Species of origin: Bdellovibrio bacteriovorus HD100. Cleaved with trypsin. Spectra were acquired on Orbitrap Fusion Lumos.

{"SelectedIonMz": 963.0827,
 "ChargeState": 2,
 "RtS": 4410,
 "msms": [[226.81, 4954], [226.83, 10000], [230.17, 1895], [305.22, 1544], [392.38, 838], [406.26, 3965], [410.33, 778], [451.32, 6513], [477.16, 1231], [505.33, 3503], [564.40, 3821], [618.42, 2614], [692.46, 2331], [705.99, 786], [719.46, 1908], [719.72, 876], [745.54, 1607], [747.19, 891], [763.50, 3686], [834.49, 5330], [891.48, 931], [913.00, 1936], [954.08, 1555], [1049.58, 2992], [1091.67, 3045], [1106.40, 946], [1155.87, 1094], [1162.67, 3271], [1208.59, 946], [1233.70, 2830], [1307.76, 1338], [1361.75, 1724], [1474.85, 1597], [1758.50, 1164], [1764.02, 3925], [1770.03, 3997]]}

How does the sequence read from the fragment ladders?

A neutral mass of 1924.151 Da follows from the precursor at m/z 963.0827 with charge 2+.

We read the y series from the C-terminus, starting from water plus a proton (19.018):
y1 451.32: +432.30 = K(+304.21)
y2 564.40: +113.08 = L/I
y3 692.46: +128.06 = Q
y4 763.50: +71.04 = A
y ion 1091.67: +328.17 = a stretch of undetermined residues
y ion 1307.76: +216.09 = a gap that could be D + T, or E + S
Taking the last y ion from MH+ leaves 617.40 = a stretch of undetermined residues

Take a proton (1.007) as the start and read the b series from the N-terminus:
b1 406.26: +405.25 = T with the terminal +304.21
b2 505.33: +99.07 = V
b3 618.42: +113.09 = L/I
b4 719.46: +101.04 = T
b5 834.49: +115.03 = D
b7 1049.58: +215.09 = a gap that could be N + T, or Q + S
b8 1162.67: +113.09 = L/I
b9 1233.70: +71.03 = A
b10 1361.75: +128.05 = Q
b11 1474.85: +113.10 = L/I
What remains between the final b ion and the whole peptide (MH+, less water)? 432.30 = K(+304.21)

These steps get as far as (tmtpro)-TVLTD<215.09>LAQLK(tmtpro), leaving the gaps open. I and L are not distinguished.

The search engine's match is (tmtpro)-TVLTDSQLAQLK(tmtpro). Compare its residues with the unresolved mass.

- SQ: calculated 215.091, observed 215.09
The peptide's calculated mass is 1924.149 Da.

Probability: 99%
Interpreted peaks:
* 305.22 = whole tag
* 406.26 = b1
* 451.32 = y1
* 505.33 = b2
* 564.40 = y2
* 618.42 = b3
* 692.46 = y3
* 719.46 = b4
* 763.50 = y4
* 834.49 = b5
* 954.08 = precursor-H2O++
* 1049.58 = b7
* 1091.67 = y7
* 1162.67 = b8
* 1233.70 = b9
* 1307.76 = y9
* 1361.75 = b10
* 1474.85 = b11